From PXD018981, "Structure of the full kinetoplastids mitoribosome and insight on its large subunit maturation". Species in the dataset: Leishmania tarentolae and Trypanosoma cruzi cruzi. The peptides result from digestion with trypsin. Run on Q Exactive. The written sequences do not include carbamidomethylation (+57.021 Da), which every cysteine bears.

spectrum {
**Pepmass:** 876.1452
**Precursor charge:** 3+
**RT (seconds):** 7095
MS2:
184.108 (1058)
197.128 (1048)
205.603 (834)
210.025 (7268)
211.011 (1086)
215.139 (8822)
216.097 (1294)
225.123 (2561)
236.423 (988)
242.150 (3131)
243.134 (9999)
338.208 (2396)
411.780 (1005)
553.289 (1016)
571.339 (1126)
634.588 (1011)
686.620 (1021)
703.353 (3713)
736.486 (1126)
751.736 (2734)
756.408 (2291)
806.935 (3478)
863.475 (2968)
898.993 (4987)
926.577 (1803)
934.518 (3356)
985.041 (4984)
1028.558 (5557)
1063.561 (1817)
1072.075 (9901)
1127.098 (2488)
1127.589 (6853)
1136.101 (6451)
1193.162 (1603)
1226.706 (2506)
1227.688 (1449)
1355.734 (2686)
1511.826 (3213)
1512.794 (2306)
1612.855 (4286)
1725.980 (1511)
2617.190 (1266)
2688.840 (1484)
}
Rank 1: ELIQSSTAALTGVEGQDARKPLQLT, highly likely, 90%
Modifications: none
Elemental formula: C112H192N32O40
Calculated monoisotopic mass: 2625.3974 Da
Precursor error: +6.2 ppm
Matched intensity: 77%
Cleavages seen: 14 of 24
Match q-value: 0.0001
Observed mass: 2625.414 Da
Residues whose order the peaks leave open: E1-L2, G12-V13, G15-D17, A18-K20, P21-T25
Peak identities:
y5: 571.339
y8: 926.577
y11: 1226.706
y12: 1355.734
y14: 1511.826
y14 2+: 756.408
y15: 1612.855
y15 2+: 806.935
y16: 1725.980
y16 2+: 863.475
y17 2+: 898.993
y18 2+: 934.518
y19 2+: 985.041
y20 2+: 1028.558
y21 2+: 1072.075
y22 2+: 1136.101
b2: 243.134
y21-NH3 2+: 1063.561
y22-H2O 2+: 1127.098
y22-NH3 2+: 1127.589
b2-H2O: 225.123
b3-H2O: 338.208
b5-H2O: 553.289
a2: 215.139
internal QS: 216.097
internal IQ: 242.150